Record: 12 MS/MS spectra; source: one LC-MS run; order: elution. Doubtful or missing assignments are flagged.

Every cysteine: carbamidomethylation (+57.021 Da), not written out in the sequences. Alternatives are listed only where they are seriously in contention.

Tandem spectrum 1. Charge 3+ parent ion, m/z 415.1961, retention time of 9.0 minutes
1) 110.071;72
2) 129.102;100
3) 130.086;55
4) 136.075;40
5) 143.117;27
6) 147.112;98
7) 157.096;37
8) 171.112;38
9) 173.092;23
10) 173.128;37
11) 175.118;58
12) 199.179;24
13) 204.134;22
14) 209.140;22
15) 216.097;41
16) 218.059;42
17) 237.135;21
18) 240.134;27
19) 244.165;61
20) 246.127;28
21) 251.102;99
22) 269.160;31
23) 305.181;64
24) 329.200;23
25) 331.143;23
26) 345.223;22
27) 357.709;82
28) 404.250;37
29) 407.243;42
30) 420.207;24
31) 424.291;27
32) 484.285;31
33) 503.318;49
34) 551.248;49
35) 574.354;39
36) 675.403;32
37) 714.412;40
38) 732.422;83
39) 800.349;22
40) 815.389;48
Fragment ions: 147.112: y1 +K | 800.349: y7 | 171.112: b2 +LG | 331.143: b3 +C | 129.102: y1-H2O | 130.086: y1-NH3 | 143.117: a2 | 110.071: H immonium
Leading candidate: LGCIEDTGNHK, probable, 90%
Precursor error: +0.1 ppm
Intensity explained: 25%
Precursor neutral mass: 1242.566 Da

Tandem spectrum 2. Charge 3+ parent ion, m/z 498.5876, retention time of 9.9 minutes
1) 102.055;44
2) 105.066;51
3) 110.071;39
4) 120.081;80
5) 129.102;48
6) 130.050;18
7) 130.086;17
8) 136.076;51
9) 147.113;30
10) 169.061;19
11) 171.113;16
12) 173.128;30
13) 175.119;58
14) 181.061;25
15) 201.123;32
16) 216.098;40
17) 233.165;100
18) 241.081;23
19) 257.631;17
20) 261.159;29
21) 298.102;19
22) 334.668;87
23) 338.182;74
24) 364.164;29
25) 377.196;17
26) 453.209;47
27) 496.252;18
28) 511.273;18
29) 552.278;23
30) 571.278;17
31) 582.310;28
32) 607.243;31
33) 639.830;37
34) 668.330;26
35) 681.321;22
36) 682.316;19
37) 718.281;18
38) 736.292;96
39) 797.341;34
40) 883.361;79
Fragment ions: 175.119: y1 +R | 511.273: y4 +AHQ | 582.310: y5 +A | 639.830: y11^2 | 216.098: b2 +SQ | 102.055: E immonium | 110.071: H immonium
Leading candidate: SQPTEQQLAAHQR, probable, 90%
Precursor error: +1.8 ppm
Intensity explained: 18%
Precursor neutral mass: 1492.741 Da

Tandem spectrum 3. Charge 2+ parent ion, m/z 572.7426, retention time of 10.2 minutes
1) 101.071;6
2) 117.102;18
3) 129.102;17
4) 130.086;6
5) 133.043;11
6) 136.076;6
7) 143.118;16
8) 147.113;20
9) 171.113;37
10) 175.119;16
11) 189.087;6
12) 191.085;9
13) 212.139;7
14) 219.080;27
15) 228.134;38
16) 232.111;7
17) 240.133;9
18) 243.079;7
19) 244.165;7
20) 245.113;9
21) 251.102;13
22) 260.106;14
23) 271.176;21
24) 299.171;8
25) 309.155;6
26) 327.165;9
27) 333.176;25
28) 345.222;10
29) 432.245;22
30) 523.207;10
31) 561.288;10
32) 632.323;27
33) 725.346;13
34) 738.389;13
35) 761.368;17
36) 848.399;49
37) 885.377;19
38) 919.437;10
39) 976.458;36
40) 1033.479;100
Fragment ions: 147.113: y1 +K | 725.346: y7 | 885.377: y8 +C | 523.207: y9^2 +C | 260.106: b2 +VC | 129.102: y1-H2O | 130.086: y1-NH3 | 232.111: a2 | 133.043: C(cam) immonium
Leading candidate: VCCGSSEFAK, probable, 90%
Precursor error: +1.5 ppm
Intensity explained: 16%
Precursor neutral mass: 1143.471 Da

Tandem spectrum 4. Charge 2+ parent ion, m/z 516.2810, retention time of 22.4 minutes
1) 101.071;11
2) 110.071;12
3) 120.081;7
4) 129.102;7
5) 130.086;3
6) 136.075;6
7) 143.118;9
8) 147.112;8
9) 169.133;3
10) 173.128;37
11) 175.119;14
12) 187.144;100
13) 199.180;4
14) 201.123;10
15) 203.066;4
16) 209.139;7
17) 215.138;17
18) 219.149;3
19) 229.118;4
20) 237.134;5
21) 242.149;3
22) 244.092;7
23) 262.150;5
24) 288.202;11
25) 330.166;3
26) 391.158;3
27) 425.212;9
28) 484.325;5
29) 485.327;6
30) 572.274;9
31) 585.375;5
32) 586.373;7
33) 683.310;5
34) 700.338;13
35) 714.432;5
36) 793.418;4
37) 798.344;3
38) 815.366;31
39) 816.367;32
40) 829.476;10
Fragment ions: 147.112: y1 +K | 129.102: y1-H2O | 130.086: y1-NH3
Leading candidate: VSCLTNPLK, uncertain, 60%
Precursor neutral mass: 1030.547 Da
Likely also present: TLDQFYSR, charge 2, m/z 515.25; its peaks: 175.119: y1 | 215.138: b2 | 262.150: y2 | 330.166: b3 | 425.212: y3 | 700.338: y5 | 815.366: y6

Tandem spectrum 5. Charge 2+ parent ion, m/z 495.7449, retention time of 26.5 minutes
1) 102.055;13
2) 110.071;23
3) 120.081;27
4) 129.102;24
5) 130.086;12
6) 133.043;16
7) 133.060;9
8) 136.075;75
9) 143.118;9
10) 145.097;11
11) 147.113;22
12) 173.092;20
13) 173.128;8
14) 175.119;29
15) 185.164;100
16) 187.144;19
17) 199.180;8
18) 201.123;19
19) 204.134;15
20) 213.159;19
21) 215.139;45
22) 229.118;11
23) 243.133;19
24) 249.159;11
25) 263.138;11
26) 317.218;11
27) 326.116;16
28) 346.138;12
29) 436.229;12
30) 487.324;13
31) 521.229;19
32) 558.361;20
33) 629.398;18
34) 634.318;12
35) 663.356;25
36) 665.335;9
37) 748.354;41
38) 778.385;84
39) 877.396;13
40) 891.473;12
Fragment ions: 175.119: y1 +R | 521.229: y3 +CW | 634.318: y4 +I | 748.354: y5 +N | 877.396: y6 +E | 243.133: b2 +LE | 215.139: a2 | 102.055: E immonium | 133.043: C(cam) immonium
Leading candidate: LENICWR, favoured, 70%; LENLCWR, outside chance, 30%
Mass alone cannot separate the I and L versions.
Precursor neutral mass: 989.475 Da

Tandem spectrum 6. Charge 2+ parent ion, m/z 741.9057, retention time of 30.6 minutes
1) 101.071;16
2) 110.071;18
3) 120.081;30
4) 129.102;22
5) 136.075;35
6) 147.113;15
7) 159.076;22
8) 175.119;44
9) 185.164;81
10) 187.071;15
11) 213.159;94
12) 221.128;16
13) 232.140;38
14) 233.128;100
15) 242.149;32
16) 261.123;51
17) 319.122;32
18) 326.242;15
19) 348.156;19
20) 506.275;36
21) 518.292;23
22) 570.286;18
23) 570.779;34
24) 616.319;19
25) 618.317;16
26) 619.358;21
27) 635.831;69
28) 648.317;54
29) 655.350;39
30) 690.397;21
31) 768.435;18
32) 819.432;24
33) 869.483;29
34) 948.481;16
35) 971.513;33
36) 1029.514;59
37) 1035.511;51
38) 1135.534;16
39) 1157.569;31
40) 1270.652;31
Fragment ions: 175.119: y1 +R | 518.292: y4 +ETI | 655.350: y5 +H | 768.435: y6 +L | 869.483: y7 +T | 1029.514: y8 +C | 1157.569: y9 +Q | 1270.652: y10 +L | 635.831: y10^2 | 213.159: b2 +LV | 326.242: b3 +L | 570.286: y9-H2O^2 | 570.779: y9-NH3^2 | 185.164: a2 | 242.149: int(LQ) | 101.071: Q immonium | 110.071: H immonium
Leading candidate: LVLQCTLHETIR, secure, 99%
Precursor error: -3.8 ppm
Intensity explained: 48%
Precursor neutral mass: 1481.797 Da

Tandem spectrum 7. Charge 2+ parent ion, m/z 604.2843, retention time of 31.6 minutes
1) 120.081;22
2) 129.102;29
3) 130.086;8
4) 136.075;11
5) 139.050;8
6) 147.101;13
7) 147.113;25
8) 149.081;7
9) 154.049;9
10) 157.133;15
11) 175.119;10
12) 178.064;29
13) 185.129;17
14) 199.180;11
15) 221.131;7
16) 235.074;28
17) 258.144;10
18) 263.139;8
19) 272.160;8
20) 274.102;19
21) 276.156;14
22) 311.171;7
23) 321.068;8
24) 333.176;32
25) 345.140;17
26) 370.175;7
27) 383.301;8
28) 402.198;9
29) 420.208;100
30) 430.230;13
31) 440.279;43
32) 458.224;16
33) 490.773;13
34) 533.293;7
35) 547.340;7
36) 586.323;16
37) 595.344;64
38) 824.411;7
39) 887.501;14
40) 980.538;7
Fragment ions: 147.113: y1 +K | 887.501: y9 | 321.068: b2 +CC | 129.102: y1-H2O | 130.086: y1-NH3
Leading candidate: CCPSALAAVMK, uncertain, 60%
Precursor neutral mass: 1206.554 Da

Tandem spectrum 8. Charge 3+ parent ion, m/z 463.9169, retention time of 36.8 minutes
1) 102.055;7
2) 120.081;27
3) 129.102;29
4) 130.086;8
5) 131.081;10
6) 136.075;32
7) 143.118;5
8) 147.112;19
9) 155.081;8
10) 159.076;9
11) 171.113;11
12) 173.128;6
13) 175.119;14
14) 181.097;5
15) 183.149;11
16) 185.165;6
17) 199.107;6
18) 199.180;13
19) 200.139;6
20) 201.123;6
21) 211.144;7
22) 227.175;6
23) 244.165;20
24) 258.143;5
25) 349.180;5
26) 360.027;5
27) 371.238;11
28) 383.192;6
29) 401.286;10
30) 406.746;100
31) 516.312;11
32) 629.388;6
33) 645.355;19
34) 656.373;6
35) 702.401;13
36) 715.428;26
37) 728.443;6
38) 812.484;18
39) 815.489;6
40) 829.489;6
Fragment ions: 147.112: y1 +K | 244.165: y2 +P | 656.373: y6 | 159.076: b2 +SA | 258.143: b3 +V | 129.102: y1-H2O | 130.086: y1-NH3 | 131.081: a2 | 102.055: E immonium | 136.075: Y immonium
Leading candidate: SAVAEYLNQGLPK, probable, 90%
Precursor error: -0.8 ppm
Intensity explained: 27%
Precursor neutral mass: 1388.729 Da

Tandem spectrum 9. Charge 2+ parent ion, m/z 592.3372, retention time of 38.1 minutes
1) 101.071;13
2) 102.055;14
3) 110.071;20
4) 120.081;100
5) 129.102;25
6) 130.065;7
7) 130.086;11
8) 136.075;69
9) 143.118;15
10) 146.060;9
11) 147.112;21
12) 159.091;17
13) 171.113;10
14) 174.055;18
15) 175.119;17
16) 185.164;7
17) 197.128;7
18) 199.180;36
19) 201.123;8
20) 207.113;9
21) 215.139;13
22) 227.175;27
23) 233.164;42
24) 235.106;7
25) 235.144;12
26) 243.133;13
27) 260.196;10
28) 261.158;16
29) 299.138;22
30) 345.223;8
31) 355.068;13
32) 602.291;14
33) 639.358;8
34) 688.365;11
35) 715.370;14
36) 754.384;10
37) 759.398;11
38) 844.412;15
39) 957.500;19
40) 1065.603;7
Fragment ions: 175.119: y1 +R | 602.291: y5 | 715.370: y6 +L | 844.412: y7 +E | 957.500: y8 +L | 227.175: b2 +LL | 199.180: a2 | 102.055: E immonium
Leading candidate: LLLELENPSR, secure, 99%
Precursor error: -0.8 ppm
Intensity explained: 21%
Precursor neutral mass: 1182.660 Da

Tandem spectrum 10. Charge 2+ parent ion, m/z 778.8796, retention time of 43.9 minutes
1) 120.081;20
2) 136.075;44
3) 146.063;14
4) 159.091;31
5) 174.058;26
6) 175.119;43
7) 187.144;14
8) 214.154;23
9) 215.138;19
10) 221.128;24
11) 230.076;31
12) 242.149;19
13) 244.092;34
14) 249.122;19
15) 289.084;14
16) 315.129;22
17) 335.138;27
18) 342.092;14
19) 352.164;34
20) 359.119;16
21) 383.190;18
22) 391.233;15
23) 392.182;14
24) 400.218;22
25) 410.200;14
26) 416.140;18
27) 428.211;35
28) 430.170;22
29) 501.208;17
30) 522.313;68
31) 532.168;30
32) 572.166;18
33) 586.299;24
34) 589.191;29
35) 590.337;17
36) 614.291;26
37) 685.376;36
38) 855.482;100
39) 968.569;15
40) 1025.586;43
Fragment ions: 175.119: y1 +R | 522.313: y4 +PLH | 685.376: y5 +Y | 855.482: y7 +GL | 968.569: y8 +I | 1025.586: y9 +G | 174.058: b1 +(+42.01)-M | 289.084: b2 +D | 532.168: b4 +NE | 589.191: b5 +G | 572.166: b5-NH3 | 146.063: a1 | 230.076: int(DN) | 244.092: int(NE) | 359.119: int(DNE) | 416.140: int(DNEG) | 136.075: Y immonium
Leading candidate: (+42.01)-MDNEGIGLYPLHR, secure, 99%
Precursor error: -0.4 ppm
Intensity explained: 54%
Precursor neutral mass: 1555.745 Da

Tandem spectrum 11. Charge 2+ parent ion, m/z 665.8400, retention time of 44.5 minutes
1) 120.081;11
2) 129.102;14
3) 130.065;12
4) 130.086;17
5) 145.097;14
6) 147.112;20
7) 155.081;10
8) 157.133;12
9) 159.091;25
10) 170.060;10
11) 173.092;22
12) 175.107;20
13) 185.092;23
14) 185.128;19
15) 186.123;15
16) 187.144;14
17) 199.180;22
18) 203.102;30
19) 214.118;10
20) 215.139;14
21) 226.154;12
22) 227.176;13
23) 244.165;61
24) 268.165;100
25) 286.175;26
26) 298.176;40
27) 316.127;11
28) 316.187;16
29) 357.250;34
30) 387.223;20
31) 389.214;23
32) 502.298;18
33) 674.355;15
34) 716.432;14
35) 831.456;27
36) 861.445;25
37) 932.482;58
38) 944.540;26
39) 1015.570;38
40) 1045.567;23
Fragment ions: 147.112: y1 +K | 357.250: y3 +PL | 674.355: y6 +GEM | 316.127: b2 +WE | 129.102: y1-H2O | 130.086: y1-NH3 | 159.091: W immonium
Leading candidate: WEELVGEMPLK, probable, 85%; WEELVGEMLPK, outside chance, 5%
The peaks leave doubt about the order of one residue pair.
Precursor error: +1.2 ppm
Intensity explained: 15%
Precursor neutral mass: 1329.665 Da

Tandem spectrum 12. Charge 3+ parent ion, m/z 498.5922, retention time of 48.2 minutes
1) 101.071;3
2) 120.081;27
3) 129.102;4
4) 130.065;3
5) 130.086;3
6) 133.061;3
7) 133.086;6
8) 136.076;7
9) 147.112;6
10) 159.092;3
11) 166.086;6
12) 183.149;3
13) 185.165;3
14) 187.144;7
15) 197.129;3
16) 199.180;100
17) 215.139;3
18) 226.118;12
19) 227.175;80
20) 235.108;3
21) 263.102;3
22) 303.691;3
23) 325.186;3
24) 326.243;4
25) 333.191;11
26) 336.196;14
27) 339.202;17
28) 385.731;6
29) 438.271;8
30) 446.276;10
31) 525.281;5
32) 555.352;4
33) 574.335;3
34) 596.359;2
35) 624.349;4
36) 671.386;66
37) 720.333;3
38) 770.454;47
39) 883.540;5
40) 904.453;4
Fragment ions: 147.112: y1 +K | 904.453: y8 | 263.102: b2 +FD | 129.102: y1-H2O | 130.086: y1-NH3 | 235.108: a2 | 120.081: F immonium
Leading candidate: FDTIIGSFTHLDK, favoured, 70%
Precursor neutral mass: 1492.755 Da

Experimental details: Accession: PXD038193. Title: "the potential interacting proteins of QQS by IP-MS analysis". Organism(s): Arabidopsis thaliana. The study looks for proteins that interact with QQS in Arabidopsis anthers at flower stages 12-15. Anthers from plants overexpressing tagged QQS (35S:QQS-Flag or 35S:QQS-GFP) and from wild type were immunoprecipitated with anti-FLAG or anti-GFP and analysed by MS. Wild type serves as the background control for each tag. Recorded for this sample: material: anthers; time: flower stage 12-15; genotype: wild type; extract: anti-FLAG immunoprecipitation. The sample was digested using trypsin. Peptides were fragmented with HCD and the spectra were recorded on LTQ.